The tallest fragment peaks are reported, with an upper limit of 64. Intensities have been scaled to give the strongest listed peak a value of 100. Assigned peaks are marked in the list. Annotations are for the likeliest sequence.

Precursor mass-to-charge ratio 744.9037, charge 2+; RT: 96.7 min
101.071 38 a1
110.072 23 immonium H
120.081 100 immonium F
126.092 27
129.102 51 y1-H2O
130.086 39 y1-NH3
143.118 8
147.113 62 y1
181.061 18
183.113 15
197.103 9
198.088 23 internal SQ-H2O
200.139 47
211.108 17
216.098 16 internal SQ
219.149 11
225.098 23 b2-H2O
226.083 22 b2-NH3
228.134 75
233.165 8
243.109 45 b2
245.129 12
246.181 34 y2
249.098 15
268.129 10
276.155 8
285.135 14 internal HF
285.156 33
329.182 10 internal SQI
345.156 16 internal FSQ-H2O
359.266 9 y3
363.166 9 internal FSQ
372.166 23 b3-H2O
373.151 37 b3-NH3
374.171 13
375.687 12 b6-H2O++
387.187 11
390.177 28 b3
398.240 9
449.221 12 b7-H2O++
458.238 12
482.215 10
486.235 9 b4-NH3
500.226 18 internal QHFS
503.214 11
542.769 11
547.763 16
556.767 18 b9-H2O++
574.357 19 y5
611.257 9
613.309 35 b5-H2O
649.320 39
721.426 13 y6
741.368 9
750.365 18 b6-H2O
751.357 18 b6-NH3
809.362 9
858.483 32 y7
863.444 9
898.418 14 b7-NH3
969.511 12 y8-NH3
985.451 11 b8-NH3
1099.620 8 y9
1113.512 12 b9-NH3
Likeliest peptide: QNFIQHFSQIVK
Assignment confidence: 99%
Formula: C69H105N19O18 | Calculated monoisotopic mass: 1487.7885 Da | Error: +2.9 ppm | Bond coverage: 8 of 11 | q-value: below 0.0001 | From protein: Farnesyl pyrophosphate synthase (Fdps, Q920E5) | Location: 15-26 | Species: Mus musculus | Neutral mass: 1487.793 Da

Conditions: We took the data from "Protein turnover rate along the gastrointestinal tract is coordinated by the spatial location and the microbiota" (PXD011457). The sample was prepared from Mus musculus. Sample conditions: fraction: SAX fraction pH 11. Cleavage enzyme: trypsin. These are HCD spectra.